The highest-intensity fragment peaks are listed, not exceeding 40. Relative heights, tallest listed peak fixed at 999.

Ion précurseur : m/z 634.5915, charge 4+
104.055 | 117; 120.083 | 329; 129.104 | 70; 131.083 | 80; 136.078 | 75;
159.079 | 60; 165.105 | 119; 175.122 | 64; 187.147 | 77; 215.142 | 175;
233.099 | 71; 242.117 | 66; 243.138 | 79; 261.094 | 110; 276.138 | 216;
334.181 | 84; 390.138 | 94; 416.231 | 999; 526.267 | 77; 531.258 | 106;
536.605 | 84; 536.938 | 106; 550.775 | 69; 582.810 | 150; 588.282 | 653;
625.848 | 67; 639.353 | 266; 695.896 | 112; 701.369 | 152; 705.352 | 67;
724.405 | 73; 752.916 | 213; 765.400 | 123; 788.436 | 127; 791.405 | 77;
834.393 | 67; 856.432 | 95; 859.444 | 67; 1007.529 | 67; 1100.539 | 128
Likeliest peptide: FQLAGHHPYILIGGATGTIGDPSGR (firm)
Chemical formula: C114H175N33O33; Calculated mass: 2534.3030 Da; Error: +13.4 ppm; Share of listed intensity explained: 72%; Bonds covered: 15 of 24; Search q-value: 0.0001; Stretches of unproven order: F1-Q2, L3-H7, P8-Y9, G17-T18, P22-G24
Interpreted peaks:
104.055 | 117 unassigned; 120.083 | 329 imm(F); 129.104 | 70 unassigned; 131.083 | 80 internal-TG-CO; 136.078 | 75 imm(Y);
159.079 | 60 internal-TG; 165.105 | 119 unassigned; 175.122 | 64 y1; 187.147 | 77 internal-TI-CO; 215.142 | 175 internal-TI;
233.099 | 71 unassigned; 242.117 | 66 internal-PSG; 243.138 | 79 unassigned; 261.094 | 110 unassigned; 276.138 | 216 b2;
334.181 | 84 unassigned; 390.138 | 94 unassigned; 416.231 | 999 y4; 526.267 | 77 b9++; 531.258 | 106 y5;
536.605 | 84 unassigned; 536.938 | 106 unassigned; 550.775 | 69 unassigned; 582.810 | 150 b10++; 588.282 | 653 y6;
625.848 | 67 unassigned; 639.353 | 266 b11++; 695.896 | 112 b12++; 701.369 | 152 y7; 705.352 | 67 unassigned;
724.405 | 73 b13++; 752.916 | 213 b14++; 765.400 | 123 unassigned; 788.436 | 127 b15++; 791.405 | 77 b7;
834.393 | 67 unassigned; 856.432 | 95 unassigned; 859.444 | 67 y9; 1007.529 | 67 unassigned; 1100.539 | 128 unassigned

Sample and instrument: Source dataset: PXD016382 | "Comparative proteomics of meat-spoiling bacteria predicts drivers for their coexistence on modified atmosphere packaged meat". The sample: material: bacterial cells; medium: meat simulation medium; time: exponential growth phase. Protein cleavage by trypsin. Spectra were acquired by HCD fragmentation; the instrument was Q Exactive HF-X.